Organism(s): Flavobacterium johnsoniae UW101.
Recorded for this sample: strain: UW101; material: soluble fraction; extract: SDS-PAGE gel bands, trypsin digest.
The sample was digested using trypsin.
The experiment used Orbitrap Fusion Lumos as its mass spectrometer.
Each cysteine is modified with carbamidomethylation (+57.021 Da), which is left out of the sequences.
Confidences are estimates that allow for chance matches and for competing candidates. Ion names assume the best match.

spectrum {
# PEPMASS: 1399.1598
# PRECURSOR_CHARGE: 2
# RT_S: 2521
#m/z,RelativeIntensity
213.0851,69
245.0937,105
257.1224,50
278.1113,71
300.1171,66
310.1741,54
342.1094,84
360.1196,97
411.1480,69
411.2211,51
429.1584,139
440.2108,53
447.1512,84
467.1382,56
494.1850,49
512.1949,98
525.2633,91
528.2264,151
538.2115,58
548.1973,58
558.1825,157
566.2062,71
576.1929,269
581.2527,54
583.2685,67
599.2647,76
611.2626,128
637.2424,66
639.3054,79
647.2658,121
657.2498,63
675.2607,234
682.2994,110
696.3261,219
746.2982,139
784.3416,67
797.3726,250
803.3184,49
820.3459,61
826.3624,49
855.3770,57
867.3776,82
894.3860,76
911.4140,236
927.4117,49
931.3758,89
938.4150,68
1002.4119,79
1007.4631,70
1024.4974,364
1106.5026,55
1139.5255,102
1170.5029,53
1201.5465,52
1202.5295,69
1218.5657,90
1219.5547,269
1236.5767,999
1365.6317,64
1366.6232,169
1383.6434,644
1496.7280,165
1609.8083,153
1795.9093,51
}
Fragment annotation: y2 = 310.1741 | y3 = 411.2211 | y4 = 525.2633 | y5 = 639.3054 | y6 = 696.3261 | y7 = 797.3726 | y8 = 911.4140 | y9 = 1024.4974 | y10 = 1139.5255 | y11 = 1236.5767 | y12 = 1383.6434 | y13 = 1496.7280 | y14 = 1609.8083 | y16 = 1795.9093 | b2 = 245.0937 | b3 = 360.1196 | b4 = 447.1512 | b5 = 576.1929 | b6 = 675.2607 | b7 = 746.2982 | b8 = 803.3184 | b9 = 931.3758 | b10 = 1002.4119 | y8-NH3 = 894.3860 | y9-NH3 = 1007.4631 | y11-H2O = 1218.5657 | y11-NH3 = 1219.5547 | y12-H2O = 1365.6317 | y12-NH3 = 1366.6232 | b3-H2O = 342.1094 | b5-CH4SO = 512.1949 | b5-H2O = 558.1825 | b6-CH4SO = 611.2626 | b6-H2O = 657.2498 | b7-CH4SO = 682.2994 | b9-CH4SO = 867.3776 | b10-CH4SO = 938.4150 | b12-H2O = 1170.5029 | a5 = 548.1973 | a6 = 647.2658 | internal-PD = 213.0851 | internal-AGQ = 257.1224 | internal-PDS = 300.1171 | internal-PDSE = 429.1584 | internal-PDLN = 440.2108 | internal-PDSEV = 528.2264 | internal-PDSEVA = 599.2647
Top candidate: M[Oxidation]PDSEVAGQASVLIFPDLNTGNNTYK
ID confidence: 99%
Modifications: oxidation on M1
Formula: C121H189N31O43S
Calculated monoisotopic mass: 2796.3276 Da
Matched intensity: 87%
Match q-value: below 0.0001
Protein's organism: Flavobacterium johnsoniae
Measured neutral mass: 2796.305 Da